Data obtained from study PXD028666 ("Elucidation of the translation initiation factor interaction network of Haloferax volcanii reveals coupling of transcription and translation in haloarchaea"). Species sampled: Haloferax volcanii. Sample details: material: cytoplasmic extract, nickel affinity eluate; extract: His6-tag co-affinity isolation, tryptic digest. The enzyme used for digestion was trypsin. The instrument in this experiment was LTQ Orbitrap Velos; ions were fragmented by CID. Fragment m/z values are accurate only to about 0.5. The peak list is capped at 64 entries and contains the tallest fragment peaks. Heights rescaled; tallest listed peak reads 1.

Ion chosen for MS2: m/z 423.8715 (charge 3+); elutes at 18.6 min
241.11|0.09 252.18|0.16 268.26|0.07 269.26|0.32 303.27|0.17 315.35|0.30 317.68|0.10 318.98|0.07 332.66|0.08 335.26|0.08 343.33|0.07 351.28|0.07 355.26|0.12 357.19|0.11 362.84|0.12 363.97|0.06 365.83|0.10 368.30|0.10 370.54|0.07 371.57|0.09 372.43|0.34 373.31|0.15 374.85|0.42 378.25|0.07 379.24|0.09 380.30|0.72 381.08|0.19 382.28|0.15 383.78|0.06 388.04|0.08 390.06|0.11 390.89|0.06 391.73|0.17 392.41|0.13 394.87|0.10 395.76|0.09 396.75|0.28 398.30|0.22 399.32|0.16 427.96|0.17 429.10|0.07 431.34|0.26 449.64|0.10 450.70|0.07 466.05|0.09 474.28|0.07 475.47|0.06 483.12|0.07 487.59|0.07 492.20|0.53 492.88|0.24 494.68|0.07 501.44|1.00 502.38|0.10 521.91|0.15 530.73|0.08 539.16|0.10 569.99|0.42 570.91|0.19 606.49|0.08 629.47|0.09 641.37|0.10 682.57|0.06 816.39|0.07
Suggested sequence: MHEENPTKGAR
Estimated probability: 0.99
Elemental formula: C51H84N18O18S
Mass error: -0.4 ppm
Bond coverage: 7 of 10
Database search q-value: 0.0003
Neutral mass: 1268.593 Da
Peak assignments: {"241.11": "a_2", "269.26": "b_2", "303.27": "y_3", "315.35": "y_6++", "372.43": "y_7++", "380.30": "y_10+++ or b_3-H2O", "398.30": "b_3", "431.34": "y_4", "501.44": "y_9++", "569.99": "y_10++", "629.47": "y_6", "641.37": "b_5"}